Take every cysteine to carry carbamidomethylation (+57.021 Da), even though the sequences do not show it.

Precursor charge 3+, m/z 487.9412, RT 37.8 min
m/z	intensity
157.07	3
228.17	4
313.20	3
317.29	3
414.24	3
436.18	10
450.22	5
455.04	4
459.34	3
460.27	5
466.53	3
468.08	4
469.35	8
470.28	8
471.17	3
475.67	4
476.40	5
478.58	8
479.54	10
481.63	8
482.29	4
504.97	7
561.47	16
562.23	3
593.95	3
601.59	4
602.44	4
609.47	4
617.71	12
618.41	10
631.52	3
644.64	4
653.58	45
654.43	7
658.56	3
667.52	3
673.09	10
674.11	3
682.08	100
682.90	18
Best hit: VGALLHFGNMKFK
Confidence in the match: 99%
Formula: C69H108N18O15S | Theoretical neutral mass: 1460.7962 Da | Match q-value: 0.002 | Measured neutral mass: 1460.802 Da | Cleavage: one end was not made by the enzyme
Peak identities:
b2 157.07
b3 228.17
y8++ 504.97
y9++ 561.47
y10++ 617.71
y11++ 653.58
b12++ 658.56
y12++ 682.08

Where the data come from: Experimental condition: run type: standard; material: synthetic tryptic peptide pool. Note that the data were acquired on Orbitrap Fusion ETD with CID fragmentation. Fragments were measured at unit resolution, so match them within 0.5 m/z. Sample: chemically synthesised peptides.